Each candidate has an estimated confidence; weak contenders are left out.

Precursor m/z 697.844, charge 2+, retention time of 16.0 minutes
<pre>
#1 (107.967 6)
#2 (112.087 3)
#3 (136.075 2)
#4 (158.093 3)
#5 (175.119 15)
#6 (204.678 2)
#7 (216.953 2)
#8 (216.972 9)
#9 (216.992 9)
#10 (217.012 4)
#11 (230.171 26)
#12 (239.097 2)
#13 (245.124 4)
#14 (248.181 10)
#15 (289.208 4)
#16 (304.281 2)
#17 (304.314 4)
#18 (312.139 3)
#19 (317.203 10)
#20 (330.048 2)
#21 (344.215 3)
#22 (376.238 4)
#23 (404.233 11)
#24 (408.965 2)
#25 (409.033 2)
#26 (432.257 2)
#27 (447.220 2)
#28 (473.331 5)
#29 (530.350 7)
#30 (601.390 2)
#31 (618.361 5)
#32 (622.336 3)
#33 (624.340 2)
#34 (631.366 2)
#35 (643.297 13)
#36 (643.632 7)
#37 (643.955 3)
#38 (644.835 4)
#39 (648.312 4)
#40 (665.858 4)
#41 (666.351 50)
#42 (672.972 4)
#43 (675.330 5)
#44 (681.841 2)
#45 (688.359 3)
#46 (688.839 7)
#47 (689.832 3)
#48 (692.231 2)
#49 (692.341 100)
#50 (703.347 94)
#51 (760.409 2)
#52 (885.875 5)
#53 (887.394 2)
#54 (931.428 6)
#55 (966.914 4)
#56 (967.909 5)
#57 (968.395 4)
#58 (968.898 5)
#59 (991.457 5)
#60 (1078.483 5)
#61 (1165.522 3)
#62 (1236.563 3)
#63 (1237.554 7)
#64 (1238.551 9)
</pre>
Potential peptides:
1) [TMT6plex]-SSPSDPMTTSR (0.95)
Elemental formula: C53[13C]4H96N15[15N]O22S
Matched intensity: 54%
Cleavages seen: 4 of 10
Protein's organism: Rattus norvegicus
Order not fixed by the main ion series: P3-D5, P6-S10
Fragment assignments: 692.341 is y_6, 703.347 is b_5, 230.171 is whole tag, 175.119 is y_1, 404.233 is b_2, 317.203 is b_1, 688.839 is precursor-18^2+, 991.457 is y_9, 1078.483 is y_10, 245.124 is y_2-17, 376.238 is a_2, 289.208 is a_1, 158.093 is y_1-17, 112.087 is immonium R-17, 447.220 is y_4-17

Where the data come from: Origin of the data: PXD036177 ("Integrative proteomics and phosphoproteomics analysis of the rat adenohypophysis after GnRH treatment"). Material from Rattus norvegicus was analysed. The protease here was trypsin. Fragmentation: HCD; instrument: Q Exactive HF.